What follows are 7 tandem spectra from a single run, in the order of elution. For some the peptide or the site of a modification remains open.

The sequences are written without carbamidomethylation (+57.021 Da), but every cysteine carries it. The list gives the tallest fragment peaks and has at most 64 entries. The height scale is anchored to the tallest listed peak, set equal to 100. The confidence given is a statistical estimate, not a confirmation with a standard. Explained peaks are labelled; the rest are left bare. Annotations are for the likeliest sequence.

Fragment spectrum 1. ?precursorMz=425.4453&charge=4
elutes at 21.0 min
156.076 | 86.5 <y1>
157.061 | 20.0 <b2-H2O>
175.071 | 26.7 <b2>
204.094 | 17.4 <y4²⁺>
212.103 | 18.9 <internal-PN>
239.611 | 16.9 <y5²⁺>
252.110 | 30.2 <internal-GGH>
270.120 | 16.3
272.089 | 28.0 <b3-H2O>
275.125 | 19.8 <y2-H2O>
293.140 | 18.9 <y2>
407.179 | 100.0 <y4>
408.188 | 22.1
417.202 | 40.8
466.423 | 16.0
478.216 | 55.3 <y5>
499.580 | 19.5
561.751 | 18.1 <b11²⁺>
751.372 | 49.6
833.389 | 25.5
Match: SSDPNSVHSPNVAGGHH 0.90

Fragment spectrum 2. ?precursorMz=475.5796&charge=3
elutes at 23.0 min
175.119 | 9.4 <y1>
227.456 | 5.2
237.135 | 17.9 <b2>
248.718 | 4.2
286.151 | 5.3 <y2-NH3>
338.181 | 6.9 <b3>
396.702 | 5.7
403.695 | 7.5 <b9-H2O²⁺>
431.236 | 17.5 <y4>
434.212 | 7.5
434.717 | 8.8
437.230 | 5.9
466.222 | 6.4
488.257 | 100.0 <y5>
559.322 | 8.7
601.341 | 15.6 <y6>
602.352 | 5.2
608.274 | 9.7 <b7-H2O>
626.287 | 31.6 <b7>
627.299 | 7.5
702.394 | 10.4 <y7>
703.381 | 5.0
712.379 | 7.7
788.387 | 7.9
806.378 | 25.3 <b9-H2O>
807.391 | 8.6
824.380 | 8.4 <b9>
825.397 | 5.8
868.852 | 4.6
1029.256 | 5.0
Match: VHTSSGGPTIGGAQR 0.99

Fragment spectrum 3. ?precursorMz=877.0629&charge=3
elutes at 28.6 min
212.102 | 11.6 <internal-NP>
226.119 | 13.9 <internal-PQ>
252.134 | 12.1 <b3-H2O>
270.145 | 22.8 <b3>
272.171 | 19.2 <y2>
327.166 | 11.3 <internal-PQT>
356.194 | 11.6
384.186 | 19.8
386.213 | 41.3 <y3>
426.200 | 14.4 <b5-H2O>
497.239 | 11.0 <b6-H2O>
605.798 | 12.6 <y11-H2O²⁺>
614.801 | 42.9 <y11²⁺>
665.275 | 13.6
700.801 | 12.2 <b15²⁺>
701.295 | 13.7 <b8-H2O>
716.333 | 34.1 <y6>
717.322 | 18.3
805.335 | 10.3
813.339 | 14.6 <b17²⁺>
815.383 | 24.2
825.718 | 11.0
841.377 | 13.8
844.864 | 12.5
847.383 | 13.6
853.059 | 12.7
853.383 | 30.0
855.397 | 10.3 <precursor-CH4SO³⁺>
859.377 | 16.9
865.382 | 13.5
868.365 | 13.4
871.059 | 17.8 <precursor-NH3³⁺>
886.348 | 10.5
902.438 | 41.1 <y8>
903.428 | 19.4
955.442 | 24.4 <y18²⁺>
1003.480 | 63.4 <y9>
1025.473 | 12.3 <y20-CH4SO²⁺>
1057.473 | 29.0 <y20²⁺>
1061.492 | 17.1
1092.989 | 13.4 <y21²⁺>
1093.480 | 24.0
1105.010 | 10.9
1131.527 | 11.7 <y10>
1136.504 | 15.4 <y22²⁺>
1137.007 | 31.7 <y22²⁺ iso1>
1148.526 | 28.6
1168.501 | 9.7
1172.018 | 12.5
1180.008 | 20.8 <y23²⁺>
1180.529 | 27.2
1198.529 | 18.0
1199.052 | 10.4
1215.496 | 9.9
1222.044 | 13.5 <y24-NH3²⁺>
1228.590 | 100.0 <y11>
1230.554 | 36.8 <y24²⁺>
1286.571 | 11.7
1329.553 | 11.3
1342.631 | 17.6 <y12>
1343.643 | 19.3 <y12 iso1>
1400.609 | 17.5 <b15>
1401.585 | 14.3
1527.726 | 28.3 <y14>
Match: APTSSAGM[+15.9949]GSTHGQNPQTSVNTDNPR at M+1 0.99

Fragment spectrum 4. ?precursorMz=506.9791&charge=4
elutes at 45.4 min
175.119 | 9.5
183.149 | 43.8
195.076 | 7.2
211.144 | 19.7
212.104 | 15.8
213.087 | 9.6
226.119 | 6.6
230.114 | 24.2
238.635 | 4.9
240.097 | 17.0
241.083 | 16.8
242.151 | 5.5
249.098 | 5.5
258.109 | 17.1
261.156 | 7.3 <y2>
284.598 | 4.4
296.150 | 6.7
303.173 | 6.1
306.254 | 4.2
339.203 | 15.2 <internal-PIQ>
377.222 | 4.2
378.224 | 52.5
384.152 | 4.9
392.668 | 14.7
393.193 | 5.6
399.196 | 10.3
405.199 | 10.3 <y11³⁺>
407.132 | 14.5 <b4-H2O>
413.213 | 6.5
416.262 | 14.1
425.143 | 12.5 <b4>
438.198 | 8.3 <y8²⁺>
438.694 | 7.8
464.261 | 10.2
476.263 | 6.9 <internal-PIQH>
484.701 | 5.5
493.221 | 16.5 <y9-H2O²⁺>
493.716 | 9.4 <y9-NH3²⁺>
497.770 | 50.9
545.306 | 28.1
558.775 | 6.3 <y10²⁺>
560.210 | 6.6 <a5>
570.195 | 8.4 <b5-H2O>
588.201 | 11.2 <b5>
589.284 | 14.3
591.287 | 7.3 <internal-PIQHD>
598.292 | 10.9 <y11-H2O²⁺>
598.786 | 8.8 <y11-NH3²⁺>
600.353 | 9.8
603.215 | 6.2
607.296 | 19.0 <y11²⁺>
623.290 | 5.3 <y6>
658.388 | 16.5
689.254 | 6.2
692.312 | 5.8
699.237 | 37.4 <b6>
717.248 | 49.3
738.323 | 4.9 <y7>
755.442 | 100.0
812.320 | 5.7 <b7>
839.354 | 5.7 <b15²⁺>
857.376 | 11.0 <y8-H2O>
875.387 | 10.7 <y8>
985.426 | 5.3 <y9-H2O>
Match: DGDHYE[-18.0106]IPIQHDTSSSNK 0.50 / D[-18.0106]GDHYEIPIQHDTSSSNK 0.10 / DGD[-18.0106]HYEIPIQHDTSSSNK 0.10 / anything else 0.30

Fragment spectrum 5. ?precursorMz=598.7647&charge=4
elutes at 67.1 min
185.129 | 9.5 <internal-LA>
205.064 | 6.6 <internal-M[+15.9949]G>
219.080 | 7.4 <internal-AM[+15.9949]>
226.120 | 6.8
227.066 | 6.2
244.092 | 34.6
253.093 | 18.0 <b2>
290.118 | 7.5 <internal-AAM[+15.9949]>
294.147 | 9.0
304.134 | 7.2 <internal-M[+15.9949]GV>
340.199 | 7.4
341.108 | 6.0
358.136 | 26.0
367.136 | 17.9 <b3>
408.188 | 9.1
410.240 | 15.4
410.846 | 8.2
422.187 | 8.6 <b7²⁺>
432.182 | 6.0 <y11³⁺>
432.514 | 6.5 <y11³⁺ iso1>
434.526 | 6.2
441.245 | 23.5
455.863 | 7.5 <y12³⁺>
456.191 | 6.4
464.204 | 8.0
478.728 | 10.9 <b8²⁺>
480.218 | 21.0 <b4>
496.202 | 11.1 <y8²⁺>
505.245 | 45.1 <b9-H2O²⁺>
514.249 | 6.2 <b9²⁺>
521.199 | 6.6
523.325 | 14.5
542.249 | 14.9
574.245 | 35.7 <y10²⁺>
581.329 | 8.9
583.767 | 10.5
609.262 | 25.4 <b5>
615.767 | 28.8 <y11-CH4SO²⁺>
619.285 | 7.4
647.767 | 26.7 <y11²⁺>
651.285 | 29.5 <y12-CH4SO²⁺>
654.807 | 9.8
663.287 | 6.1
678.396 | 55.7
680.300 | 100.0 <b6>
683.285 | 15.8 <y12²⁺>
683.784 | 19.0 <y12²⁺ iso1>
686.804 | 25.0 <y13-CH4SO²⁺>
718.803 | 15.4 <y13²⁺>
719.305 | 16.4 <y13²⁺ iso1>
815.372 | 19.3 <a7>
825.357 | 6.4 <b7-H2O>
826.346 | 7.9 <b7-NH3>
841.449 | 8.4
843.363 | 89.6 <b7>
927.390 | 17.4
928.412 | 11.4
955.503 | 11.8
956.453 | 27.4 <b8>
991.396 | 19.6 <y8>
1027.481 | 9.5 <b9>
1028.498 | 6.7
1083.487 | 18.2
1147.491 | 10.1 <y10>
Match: DHNLEAYLAAM[+15.9949]GVDM[+31.9898]SHPNMK 0.45 / DHNLEAYLAAM[+15.9949]GVDMSHPNM[+31.9898]K 0.35 / anything else 0.20

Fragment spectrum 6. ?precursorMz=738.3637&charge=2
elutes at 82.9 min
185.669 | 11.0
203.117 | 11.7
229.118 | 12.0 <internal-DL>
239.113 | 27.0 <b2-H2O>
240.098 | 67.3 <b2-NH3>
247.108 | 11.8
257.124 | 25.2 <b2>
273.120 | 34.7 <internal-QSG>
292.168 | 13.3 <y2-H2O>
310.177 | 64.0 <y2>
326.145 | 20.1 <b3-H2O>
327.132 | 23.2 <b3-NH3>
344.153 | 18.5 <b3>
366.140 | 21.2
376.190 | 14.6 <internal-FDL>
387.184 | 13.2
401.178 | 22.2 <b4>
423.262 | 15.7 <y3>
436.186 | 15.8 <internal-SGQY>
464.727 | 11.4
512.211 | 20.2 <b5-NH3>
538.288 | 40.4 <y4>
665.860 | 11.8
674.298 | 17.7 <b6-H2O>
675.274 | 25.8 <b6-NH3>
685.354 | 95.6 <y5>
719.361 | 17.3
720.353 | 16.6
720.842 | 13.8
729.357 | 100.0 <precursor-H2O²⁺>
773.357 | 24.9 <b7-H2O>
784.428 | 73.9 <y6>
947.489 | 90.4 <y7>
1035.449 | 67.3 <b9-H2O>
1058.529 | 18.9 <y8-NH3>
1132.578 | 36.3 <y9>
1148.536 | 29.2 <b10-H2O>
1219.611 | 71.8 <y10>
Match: QQSGQYVFDLYK 0.99

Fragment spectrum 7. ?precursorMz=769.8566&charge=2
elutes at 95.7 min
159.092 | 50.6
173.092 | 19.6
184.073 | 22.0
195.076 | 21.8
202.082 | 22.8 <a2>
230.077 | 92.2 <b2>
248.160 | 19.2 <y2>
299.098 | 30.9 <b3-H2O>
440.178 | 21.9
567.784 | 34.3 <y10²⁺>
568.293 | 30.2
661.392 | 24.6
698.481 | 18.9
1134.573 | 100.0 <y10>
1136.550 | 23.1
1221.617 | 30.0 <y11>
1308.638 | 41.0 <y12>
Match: NDSSPDDFIEGLTK at M+1 0.90

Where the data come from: The study covers Ramazzottius varieornatus and Hypsibius exemplaris. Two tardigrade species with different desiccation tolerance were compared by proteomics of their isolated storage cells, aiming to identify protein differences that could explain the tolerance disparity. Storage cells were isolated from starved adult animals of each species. Experimental condition: material: storage cells; treatment: starved 48 h. Protein digestion was performed with trypsin. Peptides were fragmented with HCD and the spectra were recorded on Orbitrap Exploris 480.